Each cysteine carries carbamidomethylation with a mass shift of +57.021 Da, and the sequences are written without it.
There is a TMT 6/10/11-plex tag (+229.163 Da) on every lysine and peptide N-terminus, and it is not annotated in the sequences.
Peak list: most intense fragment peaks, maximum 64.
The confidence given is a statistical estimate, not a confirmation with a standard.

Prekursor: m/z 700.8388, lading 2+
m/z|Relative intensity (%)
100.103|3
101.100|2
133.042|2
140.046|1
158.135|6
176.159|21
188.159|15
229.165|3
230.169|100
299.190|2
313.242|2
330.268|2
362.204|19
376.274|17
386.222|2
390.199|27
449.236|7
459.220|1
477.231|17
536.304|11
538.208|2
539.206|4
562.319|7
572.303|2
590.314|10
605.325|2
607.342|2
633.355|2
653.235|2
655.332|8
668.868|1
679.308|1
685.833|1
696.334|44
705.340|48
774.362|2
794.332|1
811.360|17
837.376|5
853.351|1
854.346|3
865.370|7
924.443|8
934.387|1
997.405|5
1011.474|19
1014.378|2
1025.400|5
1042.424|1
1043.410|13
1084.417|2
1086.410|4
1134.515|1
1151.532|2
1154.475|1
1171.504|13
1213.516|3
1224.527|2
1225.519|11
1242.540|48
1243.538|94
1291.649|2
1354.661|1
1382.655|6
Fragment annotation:
mz,ion
133.042,immonium C(cam)
230.169,whole tag
362.204,a1
376.274,y1
390.199,b1
449.236,a2
459.220,b2-18
477.231,b2
536.304,y2
562.319,a3
572.303,b3-18
590.314,b3
679.308,y3-17
696.334,y3
705.340,b4
794.332,y4-17
811.360,y4
837.376,a5
865.370,b5
924.443,y5
997.405,a6
1011.474,y6
1025.400,b6
Leading candidate: CSLDCCK [99%]
Calculated mass: 1399.6664 Da
Share of listed intensity explained: 56%
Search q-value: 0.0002
Source protein: Uncharacterized protein (NEMVEDRAFT_v1g199871, A7RNV2)
Precursor neutral mass: 1399.663 Da
Order not shown by the fragments: none

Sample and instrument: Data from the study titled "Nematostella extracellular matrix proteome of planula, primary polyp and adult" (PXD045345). The sample material stems from Nematostella vectensis. Experimental condition: material: decellularized mesoglea (extracellular matrix). Cleaved with trypsin. The instrument in this experiment was Q Exactive.